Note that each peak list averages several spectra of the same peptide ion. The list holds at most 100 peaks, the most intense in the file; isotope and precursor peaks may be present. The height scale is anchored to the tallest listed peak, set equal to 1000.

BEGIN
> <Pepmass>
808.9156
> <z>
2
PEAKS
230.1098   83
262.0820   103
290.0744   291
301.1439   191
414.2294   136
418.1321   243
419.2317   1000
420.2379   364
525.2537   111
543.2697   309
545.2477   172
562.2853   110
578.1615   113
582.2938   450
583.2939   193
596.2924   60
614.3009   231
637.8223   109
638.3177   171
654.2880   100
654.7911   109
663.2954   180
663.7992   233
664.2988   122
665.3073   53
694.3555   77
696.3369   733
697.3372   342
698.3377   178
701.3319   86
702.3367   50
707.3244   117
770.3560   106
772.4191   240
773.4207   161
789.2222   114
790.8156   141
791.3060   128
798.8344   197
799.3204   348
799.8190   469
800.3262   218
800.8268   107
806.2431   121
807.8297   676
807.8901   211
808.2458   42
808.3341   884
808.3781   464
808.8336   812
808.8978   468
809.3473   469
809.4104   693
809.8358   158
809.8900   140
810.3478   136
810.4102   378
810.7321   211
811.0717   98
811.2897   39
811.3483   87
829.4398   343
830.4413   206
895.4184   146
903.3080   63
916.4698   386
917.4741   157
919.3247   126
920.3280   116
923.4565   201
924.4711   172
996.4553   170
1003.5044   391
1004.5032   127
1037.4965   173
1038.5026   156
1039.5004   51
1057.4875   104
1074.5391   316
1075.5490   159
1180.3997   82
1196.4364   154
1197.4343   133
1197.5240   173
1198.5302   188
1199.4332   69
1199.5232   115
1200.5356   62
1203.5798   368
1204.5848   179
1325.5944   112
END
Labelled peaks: 562.29 = y6 | 772.42 = y8 | 829.44 = y9 | 916.47 = y10 | 1003.50 = y11 | 1074.54 = y12 | 1203.58 = y13 | 694.36 = y15²⁺ | 230.11 = b3 | 301.14 = b4 | 414.23 = b5 | 543.27 = b6 | 614.30 = b7 | 701.33 = b8 | 525.25 = b6-H2O | 596.29 = b7-H2O | 770.36 = b9-H2O | 808.90 = parent²⁺ | 702.34 = b8+i | 773.42 = y8+i | 809.41 = parent²⁺+i | 830.44 = y9+i | 917.47 = y10+i | 1004.50 = y11+i | 1075.55 = y12+i | 1204.58 = y13+i
Likeliest peptide: SAAAIEASSGPLSAAASR (0.99)
Monoisotopic mass: 1615.8166 Da | Intensity explained: 28% | Bonds covered: 9 of 17

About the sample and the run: organism=Zea mays. Fragmentation method: CID.